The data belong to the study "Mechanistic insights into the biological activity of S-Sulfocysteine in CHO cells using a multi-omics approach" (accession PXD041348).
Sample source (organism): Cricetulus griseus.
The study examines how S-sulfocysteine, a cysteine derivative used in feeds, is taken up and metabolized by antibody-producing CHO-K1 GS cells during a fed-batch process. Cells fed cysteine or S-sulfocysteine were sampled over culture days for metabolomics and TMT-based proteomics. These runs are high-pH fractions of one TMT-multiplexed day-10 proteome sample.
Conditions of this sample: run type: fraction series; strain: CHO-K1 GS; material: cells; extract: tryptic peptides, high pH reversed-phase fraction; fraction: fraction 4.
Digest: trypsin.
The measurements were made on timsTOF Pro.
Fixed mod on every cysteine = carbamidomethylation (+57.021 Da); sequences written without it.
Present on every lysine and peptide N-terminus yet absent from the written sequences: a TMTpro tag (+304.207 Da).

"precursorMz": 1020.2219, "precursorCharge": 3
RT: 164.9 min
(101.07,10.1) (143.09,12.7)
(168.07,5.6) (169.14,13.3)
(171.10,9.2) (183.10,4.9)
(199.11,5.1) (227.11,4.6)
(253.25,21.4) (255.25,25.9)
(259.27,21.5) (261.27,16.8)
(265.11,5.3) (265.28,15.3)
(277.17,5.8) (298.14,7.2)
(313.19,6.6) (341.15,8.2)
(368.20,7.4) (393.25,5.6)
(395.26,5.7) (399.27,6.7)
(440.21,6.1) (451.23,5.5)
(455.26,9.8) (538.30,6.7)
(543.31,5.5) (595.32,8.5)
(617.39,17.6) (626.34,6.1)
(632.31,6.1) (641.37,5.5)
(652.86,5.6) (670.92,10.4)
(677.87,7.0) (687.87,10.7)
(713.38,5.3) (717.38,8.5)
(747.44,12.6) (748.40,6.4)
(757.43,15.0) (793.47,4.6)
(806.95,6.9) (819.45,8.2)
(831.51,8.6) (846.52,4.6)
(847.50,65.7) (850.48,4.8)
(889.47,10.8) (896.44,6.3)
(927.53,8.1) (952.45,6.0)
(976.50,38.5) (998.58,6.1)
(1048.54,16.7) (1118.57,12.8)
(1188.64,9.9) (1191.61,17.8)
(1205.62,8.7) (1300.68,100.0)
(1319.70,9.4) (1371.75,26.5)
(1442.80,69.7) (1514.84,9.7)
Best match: QIAMVPENLAAAVQLSAASATSSATPVR
Confidence: fairly high, 90%
Mods: only the fixed ones
Explained intensity: 46%
Backbone bonds with an ion: 9 of 27
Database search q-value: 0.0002
Protein's organism: Cricetulus griseus
Neutral mass: 3057.644 Da
Residues whose order the peaks leave open: Q1-A3, M4-V5, P6-A10, A12-S16, A20-T21, A24-R28
Fragment ions:
543.31: y5
717.38: y7
889.47: y9
976.50: y10
1118.57: y12
617.39: b3
847.50: b5
1371.75: b10
1442.80: b11
455.26: y4-NH3
1300.68: y14-H2O
927.53: b6-NH3
199.11: int TP
313.19: int AAAV
440.21: int VPEN